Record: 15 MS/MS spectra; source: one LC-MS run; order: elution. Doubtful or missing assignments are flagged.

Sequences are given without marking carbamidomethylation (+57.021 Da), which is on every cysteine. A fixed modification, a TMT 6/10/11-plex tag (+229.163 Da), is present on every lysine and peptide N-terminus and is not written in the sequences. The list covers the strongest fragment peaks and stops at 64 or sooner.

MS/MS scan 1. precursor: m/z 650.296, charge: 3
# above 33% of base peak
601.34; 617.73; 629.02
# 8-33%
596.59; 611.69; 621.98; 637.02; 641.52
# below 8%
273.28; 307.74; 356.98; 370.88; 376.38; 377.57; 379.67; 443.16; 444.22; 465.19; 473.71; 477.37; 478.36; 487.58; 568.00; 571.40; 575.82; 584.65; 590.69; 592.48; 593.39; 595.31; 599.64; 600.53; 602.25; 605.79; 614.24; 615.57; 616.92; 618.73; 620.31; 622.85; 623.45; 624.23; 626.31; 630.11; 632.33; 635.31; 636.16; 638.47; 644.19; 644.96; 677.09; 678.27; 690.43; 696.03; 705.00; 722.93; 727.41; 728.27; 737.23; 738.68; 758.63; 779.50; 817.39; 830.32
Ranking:
- S(ph)GSGEM(ox)TSEGSHTK, tentative
- SGS(ph)GEM(ox)TSEGSHTK, tentative
Species: Mus musculus; Precursor neutral mass: 1947.866 Da
Annotation (best match): 376.38 is y(1); 477.37 is y(2); 614.24 is y(3); 611.69 is y(9)²⁺; 705.00 is y(11)²⁺; 727.41 is b(5); 596.59 is b(9)²⁺; 443.16 is b(3)-H3PO4; 617.73 is p-H3PO4³⁺; 478.36 is y(2) isotope

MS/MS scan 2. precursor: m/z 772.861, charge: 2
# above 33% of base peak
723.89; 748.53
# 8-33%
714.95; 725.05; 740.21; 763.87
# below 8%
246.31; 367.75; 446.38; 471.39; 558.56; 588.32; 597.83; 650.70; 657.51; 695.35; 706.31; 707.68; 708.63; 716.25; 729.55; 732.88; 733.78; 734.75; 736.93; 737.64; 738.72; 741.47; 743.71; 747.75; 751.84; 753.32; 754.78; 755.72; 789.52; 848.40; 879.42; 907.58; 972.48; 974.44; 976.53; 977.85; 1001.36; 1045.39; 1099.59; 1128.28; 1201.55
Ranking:
- TAS(ph)AGTVSDAEAR, fairly confident
- T(ph)ASAGTVSDAEAR, doubtful
Modified residues: phosphorylation on S3; Elemental formula: C56[13C]4H103N17[15N]O27P; Species: Mus musculus; Precursor neutral mass: 1543.707 Da
Annotation (best match): 446.38 is y(4); 976.53 is y(10); 471.39 is b(3)-H3PO4; 1201.55 is b(11)-H3PO4; 723.89 is p-H3PO4²⁺; 763.87 is p-H2O²⁺

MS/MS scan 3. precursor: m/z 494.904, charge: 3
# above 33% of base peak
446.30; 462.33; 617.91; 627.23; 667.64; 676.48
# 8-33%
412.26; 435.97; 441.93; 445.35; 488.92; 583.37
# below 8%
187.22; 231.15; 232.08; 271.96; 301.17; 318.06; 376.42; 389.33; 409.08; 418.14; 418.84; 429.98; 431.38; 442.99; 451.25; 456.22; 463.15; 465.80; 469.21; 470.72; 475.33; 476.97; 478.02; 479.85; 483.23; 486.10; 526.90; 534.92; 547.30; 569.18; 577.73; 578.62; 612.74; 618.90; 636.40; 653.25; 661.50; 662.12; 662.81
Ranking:
- S(ph)RSCHDLSVL, fairly confident
- SRS(ph)CHDLSVL, doubtful
Modified residues: phosphorylation on S1; Elemental formula: C55[13C]4H101N17[15N]O22PS; Species: Mus musculus; Precursor neutral mass: 1481.690 Da
Annotation (best match): 231.15 is y(2); 465.80 is y(8)²⁺; 526.90 is b(6)²⁺; 583.37 is b(7)²⁺; 676.48 is b(9)²⁺; 617.91 is b(8)-H2O²⁺; 445.35 is b(9)-H2O³⁺; 627.23 is b(8)²⁺ or b(9)-H3PO4²⁺; 462.33 is p-H3PO4³⁺; 488.92 is p-H2O³⁺

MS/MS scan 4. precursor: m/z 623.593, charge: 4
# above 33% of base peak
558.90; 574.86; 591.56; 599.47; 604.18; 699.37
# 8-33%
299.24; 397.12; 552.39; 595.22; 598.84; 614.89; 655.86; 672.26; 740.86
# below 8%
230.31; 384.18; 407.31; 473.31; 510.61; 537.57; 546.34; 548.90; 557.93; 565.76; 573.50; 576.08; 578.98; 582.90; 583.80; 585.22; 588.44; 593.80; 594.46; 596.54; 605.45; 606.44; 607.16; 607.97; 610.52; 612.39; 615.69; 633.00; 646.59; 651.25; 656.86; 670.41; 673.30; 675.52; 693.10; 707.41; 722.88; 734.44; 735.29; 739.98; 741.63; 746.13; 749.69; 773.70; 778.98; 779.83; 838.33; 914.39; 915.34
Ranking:
- S(ph)PTAGDKDGPTLPSKPR, fairly confident
Modified residues: phosphorylation on S1; Elemental formula: C97[13C]12H183N25[15N]3O35P; Species: Mus musculus; Precursor neutral mass: 2490.343 Da
Annotation: 591.56 is y(9)²⁺; 552.39 is y(11)³⁺; 397.12 is b(1); 595.22 is b(3); 838.33 is b(6); 655.86 is b(8)²⁺; 740.86 is b(15)³⁺; 734.44 is b(11)-H3PO4²⁺; 699.37 is y(16)³⁺ or y(4)-NH3; 599.47 is p-H3PO4⁴⁺

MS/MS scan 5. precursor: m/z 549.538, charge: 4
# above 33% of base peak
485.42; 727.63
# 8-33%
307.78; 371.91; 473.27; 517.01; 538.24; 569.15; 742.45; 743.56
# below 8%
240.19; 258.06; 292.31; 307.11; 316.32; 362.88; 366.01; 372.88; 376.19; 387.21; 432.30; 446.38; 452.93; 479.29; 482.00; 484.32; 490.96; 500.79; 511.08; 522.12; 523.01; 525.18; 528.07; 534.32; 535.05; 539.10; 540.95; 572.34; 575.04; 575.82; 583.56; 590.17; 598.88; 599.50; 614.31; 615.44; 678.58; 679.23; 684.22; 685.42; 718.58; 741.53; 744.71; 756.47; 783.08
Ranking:
- AALEQPCEGS(ph)LTRPK, leaning
- AALEQPCEGSLT(ph)RPK, doubtful
Species: Mus musculus; Precursor neutral mass: 2194.123 Da
Annotation (best match): 473.27 is y(2); 534.32 is y(7)²⁺; 598.88 is y(8)²⁺; 727.63 is y(10)²⁺; 614.31 is b(4); 307.78 is b(4)²⁺; 742.45 is b(5); 371.91 is b(5)²⁺ or b(2); 615.44 is b(4) isotope; 743.56 is b(5) isotope

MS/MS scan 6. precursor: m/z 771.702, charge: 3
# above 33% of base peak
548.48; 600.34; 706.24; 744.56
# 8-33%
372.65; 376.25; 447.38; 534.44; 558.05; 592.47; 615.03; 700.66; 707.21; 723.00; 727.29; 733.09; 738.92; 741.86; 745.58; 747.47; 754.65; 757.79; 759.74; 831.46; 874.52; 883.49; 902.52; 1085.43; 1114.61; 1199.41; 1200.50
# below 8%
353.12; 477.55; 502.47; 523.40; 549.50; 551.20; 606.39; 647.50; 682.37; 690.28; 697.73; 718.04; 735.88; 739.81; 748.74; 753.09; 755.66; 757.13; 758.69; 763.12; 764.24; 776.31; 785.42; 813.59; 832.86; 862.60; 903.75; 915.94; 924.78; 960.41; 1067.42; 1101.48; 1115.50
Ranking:
- S(ph)HSS(ph)PSLNPDASPVTAK, tentative
- SHS(ph)S(ph)PSLNPDASPVTAK, tentative
- SHSS(ph)PS(ph)LNPDASPVTAK, doubtful
Species: Mus musculus; Precursor neutral mass: 2312.084 Da
Annotation (best match): 376.25 is y(1); 447.38 is y(2); 548.48 is y(3); 647.50 is y(4); 744.56 is y(5); 372.65 is y(5)²⁺; 831.46 is y(6); 902.52 is y(7); 1114.61 is y(9); 558.05 is y(9)²⁺; 615.03 is y(10)²⁺; 1085.43 is b(7); 1199.41 is b(8); 600.34 is b(8)²⁺; 706.24 is b(10)²⁺; 741.86 is b(11)²⁺; 883.49 is b(14)²⁺; 813.59 is y(6)-H2O; 754.65 is y(13)-H2O²⁺; 523.40 is b(3)-H3PO4; 690.28 is b(4)-H3PO4; 1067.42 is b(7)-H2O; 1101.48 is b(8)-H3PO4; 551.20 is b(8)-H3PO4²⁺; 534.44 is b(2) or b(7)-H2O²⁺; 874.52 is b(14)-H2O²⁺ or b(6)-H3PO4; 549.50 is y(3) isotope; 745.58 is y(5) isotope; 1115.50 is y(9) isotope; 1200.50 is b(8) isotope

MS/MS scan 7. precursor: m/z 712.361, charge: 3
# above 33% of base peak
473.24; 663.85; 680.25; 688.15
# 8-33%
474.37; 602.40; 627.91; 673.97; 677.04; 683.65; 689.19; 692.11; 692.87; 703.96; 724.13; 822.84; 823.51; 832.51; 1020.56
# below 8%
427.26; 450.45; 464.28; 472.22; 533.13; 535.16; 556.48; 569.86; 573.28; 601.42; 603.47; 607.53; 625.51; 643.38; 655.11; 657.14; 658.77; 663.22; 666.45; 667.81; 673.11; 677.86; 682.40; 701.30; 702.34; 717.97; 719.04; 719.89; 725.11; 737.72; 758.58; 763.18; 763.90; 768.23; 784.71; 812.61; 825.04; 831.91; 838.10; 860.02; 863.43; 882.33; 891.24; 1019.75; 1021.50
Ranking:
- GS(ph)PIVQEPEEASEPK, fairly confident
Modified residues: phosphorylation on S2; Elemental formula: C84[13C]8H150N19[15N]2O34P; Species: Mus musculus; Precursor neutral mass: 2134.061 Da
Annotation: 473.24 is y(2); 602.40 is y(3); 763.18 is b(5); 891.24 is b(6); 1020.56 is b(7); 688.15 is b(10)²⁺; 724.13 is b(11)²⁺; 822.84 is b(13)-H2O²⁺; 474.37 is y(2) isotope; 603.47 is y(3) isotope; 1021.50 is b(7) isotope

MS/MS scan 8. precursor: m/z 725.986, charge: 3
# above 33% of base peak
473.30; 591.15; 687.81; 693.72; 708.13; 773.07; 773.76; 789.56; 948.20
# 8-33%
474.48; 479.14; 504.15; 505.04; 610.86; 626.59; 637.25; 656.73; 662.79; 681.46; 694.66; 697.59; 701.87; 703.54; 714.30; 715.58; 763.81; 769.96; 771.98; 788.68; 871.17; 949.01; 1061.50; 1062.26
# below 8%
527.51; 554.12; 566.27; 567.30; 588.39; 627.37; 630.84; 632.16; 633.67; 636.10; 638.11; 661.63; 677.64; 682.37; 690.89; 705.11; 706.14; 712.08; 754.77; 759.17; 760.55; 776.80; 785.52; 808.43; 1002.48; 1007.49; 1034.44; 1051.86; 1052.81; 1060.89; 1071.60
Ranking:
- DLTGGDLTS(ph)PDASASSCGR, leaning
- DLTGGDLT(ph)SPDASASSCGR, doubtful
Species: Mus musculus; Precursor neutral mass: 2174.936 Da
Annotation (best match): 479.14 is y(4); 566.27 is y(5); 637.25 is y(6); 1007.49 is y(10); 504.15 is y(10)²⁺; 1002.48 is b(8); 703.54 is y(14)-H3PO4²⁺; 771.98 is y(15)-H2O²⁺; 1071.60 is b(9)-H3PO4; 693.72 is p-H3PO4³⁺; 638.11 is y(6) isotope

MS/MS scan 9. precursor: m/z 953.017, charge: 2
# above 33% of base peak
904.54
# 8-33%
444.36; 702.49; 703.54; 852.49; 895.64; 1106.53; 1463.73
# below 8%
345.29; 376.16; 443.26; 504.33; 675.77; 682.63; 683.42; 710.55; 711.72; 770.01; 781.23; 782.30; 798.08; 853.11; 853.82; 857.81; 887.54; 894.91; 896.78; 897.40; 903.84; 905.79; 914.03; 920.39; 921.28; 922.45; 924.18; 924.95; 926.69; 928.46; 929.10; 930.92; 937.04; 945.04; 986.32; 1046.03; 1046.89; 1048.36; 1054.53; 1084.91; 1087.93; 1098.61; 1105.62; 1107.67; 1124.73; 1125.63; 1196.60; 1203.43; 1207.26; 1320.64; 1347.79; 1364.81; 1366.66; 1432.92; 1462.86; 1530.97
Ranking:
- NVPGLAAPSS(ph)PTQK, leaning
- NVPGLAAPS(ph)SPTQK, doubtful
Species: Mus musculus; Precursor neutral mass: 1904.019 Da
Annotation (best match): 376.16 is y(1); 504.33 is y(2); 702.49 is y(4); 1462.86 is y(12); 443.26 is b(2); 710.55 is b(5); 852.49 is b(7); 1203.43 is b(10); 1106.53 is y(8)-H2O; 1347.79 is y(11)-H2O; 1364.81 is y(12)-H3PO4; 1463.73 is y(13)-H3PO4; 1105.62 is b(10)-H3PO4; 703.54 is y(4) isotope; 1107.67 is y(8)-H2O isotope

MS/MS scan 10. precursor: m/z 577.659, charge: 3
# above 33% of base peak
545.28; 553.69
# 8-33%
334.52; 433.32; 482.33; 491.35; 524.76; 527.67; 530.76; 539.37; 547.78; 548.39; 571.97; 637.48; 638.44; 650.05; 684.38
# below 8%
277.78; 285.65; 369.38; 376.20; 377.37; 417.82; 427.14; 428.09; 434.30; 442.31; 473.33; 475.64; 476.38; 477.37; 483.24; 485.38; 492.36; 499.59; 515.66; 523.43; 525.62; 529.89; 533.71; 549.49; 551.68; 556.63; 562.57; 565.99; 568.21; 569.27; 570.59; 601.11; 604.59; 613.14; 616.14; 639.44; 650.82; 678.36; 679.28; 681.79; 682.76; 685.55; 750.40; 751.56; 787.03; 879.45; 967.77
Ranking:
- RVS(ph)LSEIGFGK, tentative
- RVSLS(ph)EIGFGK, tentative
Species: Mus musculus; Precursor neutral mass: 1729.955 Da
Annotation (best match): 433.32 is y(2); 637.48 is y(4); 750.40 is y(5); 879.45 is y(6); 485.38 is b(2); 491.35 is b(6)²⁺; 547.78 is b(7)²⁺; 650.05 is b(9)²⁺; 678.36 is b(10)²⁺; 277.78 is b(3)-H3PO4²⁺; 334.52 is b(4)-H3PO4²⁺; 442.31 is b(6)-H3PO4²⁺; 482.33 is b(6)-H2O²⁺; 527.67 is b(8)-H3PO4²⁺; 601.11 is b(9)-H3PO4²⁺; 545.28 is p-H3PO4³⁺; 571.97 is p-H2O³⁺; 434.30 is y(2) isotope; 638.44 is y(4) isotope; 751.56 is y(5) isotope

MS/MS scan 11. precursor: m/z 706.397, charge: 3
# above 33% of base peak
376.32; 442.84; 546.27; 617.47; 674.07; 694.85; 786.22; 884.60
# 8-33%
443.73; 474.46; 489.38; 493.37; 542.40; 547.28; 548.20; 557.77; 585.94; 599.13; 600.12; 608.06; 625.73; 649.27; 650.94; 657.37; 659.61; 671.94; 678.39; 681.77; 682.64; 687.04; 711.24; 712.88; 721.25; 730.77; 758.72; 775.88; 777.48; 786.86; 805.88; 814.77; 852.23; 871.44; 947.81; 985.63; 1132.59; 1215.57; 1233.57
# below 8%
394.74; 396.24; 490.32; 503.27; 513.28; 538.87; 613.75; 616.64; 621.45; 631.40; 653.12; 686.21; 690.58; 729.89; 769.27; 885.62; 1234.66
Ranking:
- TQT(ph)PPLGQTPQLGLK, fairly confident
- T(ph)QTPPLGQTPQLGLK, doubtful
Modified residues: phosphorylation on T3; Elemental formula: C86[13C]8H160N21[15N]2O29P; Species: Mus musculus; Precursor neutral mass: 2116.169 Da
Annotation (best match): 376.32 is y(1); 489.38 is y(2); 546.27 is y(3); 659.61 is y(4); 884.60 is y(6); 442.84 is y(6)²⁺; 985.63 is y(7); 493.37 is y(7)²⁺; 585.94 is y(9)²⁺; 1132.59 is b(8); 1233.57 is b(9); 617.47 is b(9)²⁺; 729.89 is b(11)²⁺; 786.22 is b(12)²⁺; 871.44 is b(14)²⁺; 542.40 is b(3)-H3PO4; 777.48 is b(12)-H2O²⁺; 557.77 is y(8)²⁺ or b(8)-H2O²⁺; 674.07 is p-H3PO4³⁺; 547.28 is y(3) isotope; 885.62 is y(6) isotope; 1234.66 is b(9) isotope

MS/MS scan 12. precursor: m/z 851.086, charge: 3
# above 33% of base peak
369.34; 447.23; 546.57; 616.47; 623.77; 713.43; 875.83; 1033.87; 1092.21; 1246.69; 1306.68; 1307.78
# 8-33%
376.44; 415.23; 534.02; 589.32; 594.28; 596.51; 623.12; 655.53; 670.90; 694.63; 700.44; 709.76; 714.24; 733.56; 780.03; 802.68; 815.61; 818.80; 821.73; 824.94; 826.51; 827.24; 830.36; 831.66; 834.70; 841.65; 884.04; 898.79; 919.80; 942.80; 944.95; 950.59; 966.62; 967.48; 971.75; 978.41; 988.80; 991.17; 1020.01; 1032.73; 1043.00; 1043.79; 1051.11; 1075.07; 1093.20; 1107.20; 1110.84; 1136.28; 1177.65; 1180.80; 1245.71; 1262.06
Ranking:
- QEPEPGPNVEPSFT(ph)PPAVPPR, tentative
- QEPEPGPNVEPS(ph)FTPPAVPPR, doubtful
Species: Mus musculus; Precursor neutral mass: 2550.236 Da
Annotation (best match): 369.34 is y(3); 733.56 is y(7); 1245.71 is y(11); 623.77 is y(11)²⁺; 713.43 is b(4); 1177.65 is b(9); 1306.68 is b(10); 1092.21 is b(18)²⁺; 1033.87 is b(17)-H2O²⁺; 818.80 is p-H3PO4³⁺; 714.24 is b(4) isotope; 1307.78 is b(10) isotope

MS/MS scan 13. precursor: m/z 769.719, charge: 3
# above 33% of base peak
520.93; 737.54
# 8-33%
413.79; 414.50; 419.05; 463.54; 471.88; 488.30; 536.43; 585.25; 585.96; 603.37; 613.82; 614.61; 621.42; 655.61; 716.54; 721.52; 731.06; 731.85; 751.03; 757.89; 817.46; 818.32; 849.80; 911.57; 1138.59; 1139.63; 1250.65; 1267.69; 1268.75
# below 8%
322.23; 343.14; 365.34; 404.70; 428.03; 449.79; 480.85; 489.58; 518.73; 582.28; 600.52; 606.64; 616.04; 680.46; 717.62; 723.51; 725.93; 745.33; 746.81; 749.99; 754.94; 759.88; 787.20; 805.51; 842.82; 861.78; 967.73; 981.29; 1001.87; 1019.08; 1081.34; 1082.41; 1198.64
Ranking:
- RTSS(ph)IADEGTYTLDSILR, tentative
- RT(ph)SSIADEGTYTLDSILR, doubtful
- RTS(ph)SIADEGTYTLDSILR, doubtful
Species: Mus musculus; Precursor neutral mass: 2306.135 Da
Annotation (best match): 488.30 is y(4); 603.37 is y(5); 716.54 is y(6); 817.46 is y(7); 1138.59 is y(10); 1267.69 is y(11); 463.54 is b(6)²⁺; 520.93 is b(7)²⁺; 613.82 is b(9)²⁺; 1250.65 is y(11)-NH3; 322.23 is b(4)-H3PO4²⁺; 414.50 is b(6)-H3PO4²⁺; 471.88 is b(7)-H3PO4²⁺; 536.43 is b(8)-H3PO4²⁺; 585.25 is b(8)²⁺ or y(5)-H2O; 737.54 is p-H3PO4³⁺; 717.62 is y(6) isotope; 818.32 is y(7) isotope; 1268.75 is y(11) isotope

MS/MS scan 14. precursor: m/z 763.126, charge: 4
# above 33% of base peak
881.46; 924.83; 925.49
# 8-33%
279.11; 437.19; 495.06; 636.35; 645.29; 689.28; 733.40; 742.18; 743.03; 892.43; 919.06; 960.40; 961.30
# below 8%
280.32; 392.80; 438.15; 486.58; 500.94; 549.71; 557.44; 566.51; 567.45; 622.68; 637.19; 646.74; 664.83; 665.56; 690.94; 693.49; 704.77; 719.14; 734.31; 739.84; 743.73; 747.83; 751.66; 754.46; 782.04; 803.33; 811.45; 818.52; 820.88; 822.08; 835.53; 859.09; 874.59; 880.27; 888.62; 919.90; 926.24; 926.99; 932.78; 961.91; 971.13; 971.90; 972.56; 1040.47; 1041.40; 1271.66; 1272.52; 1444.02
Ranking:
- QLAEEEPM(ox)DTDQGSTVLSAIQSEVAR, tentative
Precursor neutral mass: 3048.475 Da
Annotation: 689.28 is y(6); 437.19 is y(8)²⁺; 960.40 is y(9); 881.46 is y(17)²⁺; 645.29 is b(9)²⁺; 1271.66 is b(9)-NH3; 961.30 is y(9) isotope

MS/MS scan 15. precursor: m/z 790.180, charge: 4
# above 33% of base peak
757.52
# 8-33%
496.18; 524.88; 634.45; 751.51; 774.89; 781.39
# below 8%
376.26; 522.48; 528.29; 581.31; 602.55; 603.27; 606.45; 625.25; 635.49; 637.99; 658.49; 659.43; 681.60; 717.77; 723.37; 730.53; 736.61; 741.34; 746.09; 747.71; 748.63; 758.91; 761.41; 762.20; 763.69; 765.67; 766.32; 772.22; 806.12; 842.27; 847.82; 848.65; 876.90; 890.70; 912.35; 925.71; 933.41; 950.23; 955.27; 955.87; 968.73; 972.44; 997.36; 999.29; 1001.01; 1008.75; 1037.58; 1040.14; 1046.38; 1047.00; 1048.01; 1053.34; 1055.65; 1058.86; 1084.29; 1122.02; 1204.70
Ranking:
- QLS(ph)PESLGTLQFGELSLGKEEK, fairly confident
- QLSPES(ph)LGTLQFGELSLGKEEK, doubtful
Modified residues: phosphorylation on S3; Elemental formula: C129[13C]12H233N29[15N]3O46P; Species: Mus musculus; Precursor neutral mass: 3156.691 Da
Annotation (best match): 376.26 is y(1); 634.45 is y(3); 496.18 is y(4)²⁺; 524.88 is y(5)²⁺; 774.89 is y(10)²⁺; 968.73 is y(13)²⁺; 806.12 is b(12)²⁺; 1084.29 is b(18)²⁺; 933.41 is b(6)-H2O; 950.23 is b(16)-H3PO4²⁺; 635.49 is y(3) isotope

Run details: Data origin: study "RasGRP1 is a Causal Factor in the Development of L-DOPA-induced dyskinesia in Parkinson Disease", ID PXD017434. Organism(s): Mus musculus. The study asks how striatal RasGRP1 contributes to L-DOPA-induced dyskinesia in a 6-hydroxydopamine lesioned mouse model of Parkinson disease. Striatum from wild type and RasGRP1 knockout mice treated with L-DOPA was analysed by TMT-labelled phosphoproteomics, with both genotypes multiplexed in each plex. Conditions of this sample: material: striatum; treatment: L-DOPA; extract: phosphopeptide enrichment (Fe-NTA). Proteins were subjected to digestion with trypsin. These are CID spectra acquired on Orbitrap Fusion. Low-resolution MS/MS; allow 0.5 m/z on fragment masses.